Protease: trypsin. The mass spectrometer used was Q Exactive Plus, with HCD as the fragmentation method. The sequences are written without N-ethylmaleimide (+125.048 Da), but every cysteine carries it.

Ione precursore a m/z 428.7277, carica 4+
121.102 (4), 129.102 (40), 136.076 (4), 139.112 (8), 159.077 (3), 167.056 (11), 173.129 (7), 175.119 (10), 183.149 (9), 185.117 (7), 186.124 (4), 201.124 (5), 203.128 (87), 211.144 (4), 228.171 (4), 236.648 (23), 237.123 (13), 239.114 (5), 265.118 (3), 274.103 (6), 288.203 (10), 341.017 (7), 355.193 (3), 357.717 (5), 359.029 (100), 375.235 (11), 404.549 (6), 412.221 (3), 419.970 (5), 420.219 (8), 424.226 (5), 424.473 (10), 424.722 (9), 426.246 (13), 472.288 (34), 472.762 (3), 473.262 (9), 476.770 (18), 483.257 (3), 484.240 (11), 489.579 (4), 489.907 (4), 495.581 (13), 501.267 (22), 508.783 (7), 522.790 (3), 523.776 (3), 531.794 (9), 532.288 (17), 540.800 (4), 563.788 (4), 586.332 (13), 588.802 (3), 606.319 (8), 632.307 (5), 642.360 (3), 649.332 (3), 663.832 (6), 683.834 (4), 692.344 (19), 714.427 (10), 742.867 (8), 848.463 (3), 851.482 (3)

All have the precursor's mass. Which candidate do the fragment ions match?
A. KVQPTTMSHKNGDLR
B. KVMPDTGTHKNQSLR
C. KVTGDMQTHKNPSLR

Candidate C. Matches among the b and y ions: 5 for A, 7 for B and 22 for C.

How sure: almost certain, 99%
Assigned peaks:
y1 175.119
y2 288.203
y3 375.235
y4 472.288
y4^2 236.648
y5 586.332
y6 714.427
y6^2 357.717
y7 851.482
y7^2 426.246
y8^2 476.770
y9^2 540.800
y10^2 606.319
y10^3 404.549
y11^2 663.832
y12^2 692.344
y13^2 742.867
y13^3 495.581
b2 228.171
b5 501.267
b6 632.307
b10^2 563.788
y9-H2O^2 531.794
y9-NH3^2 532.288
y12-NH3^2 683.834
b2-NH3 211.144
b5-H2O 483.257
b5-NH3 484.240
p-H2O^4 424.226
p-NH3^4 424.473
int. TG 159.077
int. VT-CO 173.129
int. VT 201.124
int. TH 239.114
int. TGD 274.103
int. NPSL 412.221
p-NH3^4 iso1 424.722